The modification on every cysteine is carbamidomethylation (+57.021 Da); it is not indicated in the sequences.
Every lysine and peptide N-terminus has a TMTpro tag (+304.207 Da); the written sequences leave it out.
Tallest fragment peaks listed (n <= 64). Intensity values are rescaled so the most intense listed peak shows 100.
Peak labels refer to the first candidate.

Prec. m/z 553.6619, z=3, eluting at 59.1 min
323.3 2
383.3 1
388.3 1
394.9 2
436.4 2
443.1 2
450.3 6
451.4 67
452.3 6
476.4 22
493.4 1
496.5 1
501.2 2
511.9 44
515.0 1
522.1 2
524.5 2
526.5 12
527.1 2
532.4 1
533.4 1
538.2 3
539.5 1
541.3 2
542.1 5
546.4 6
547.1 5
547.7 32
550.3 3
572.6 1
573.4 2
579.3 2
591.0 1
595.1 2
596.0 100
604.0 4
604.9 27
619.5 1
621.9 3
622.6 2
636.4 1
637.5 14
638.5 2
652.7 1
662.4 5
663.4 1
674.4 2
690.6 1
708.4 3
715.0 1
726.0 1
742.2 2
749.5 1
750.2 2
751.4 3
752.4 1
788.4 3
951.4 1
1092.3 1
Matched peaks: 451.4 y1; 550.3 y2; 637.5 y3; 708.4 y4; 436.4 y5++; 788.4 b5; 476.4 b6++; 511.9 b7++; 604.9 b9++; 546.4 b8-H2O++; 596.0 b9-H2O++; 547.7 prec-H2O+++; 452.3 y1 13C; 638.5 y3 13C
Interpretation: INAANYASVK, probability 0.99
Formula: C62[13C]14H125N15[15N]4O21
Monoisotopic mass: 1657.9649 Da
Error: -0.6 ppm
Share of listed intensity explained: 77%
Cleavages seen: 5 of 9
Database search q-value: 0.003
Organism: Homo sapiens
Precursor neutral mass: 1657.964 Da

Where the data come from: Taxon: Homo sapiens. The sample: material: cultured cells; health: pancreatic ductal adenocarcinoma (KRAS mutant); extract: total peptides (global proteome); multiplexed conditions: SCH772984 1 uM vs vehicle (DMSO), 1 h and 24 h; fraction: 15. Enzyme: trypsin. The peptide ions were fragmented by CID; the mass spectrometer was Orbitrap Fusion Lumos. Fragments were measured at unit resolution, so match them within 0.5 m/z.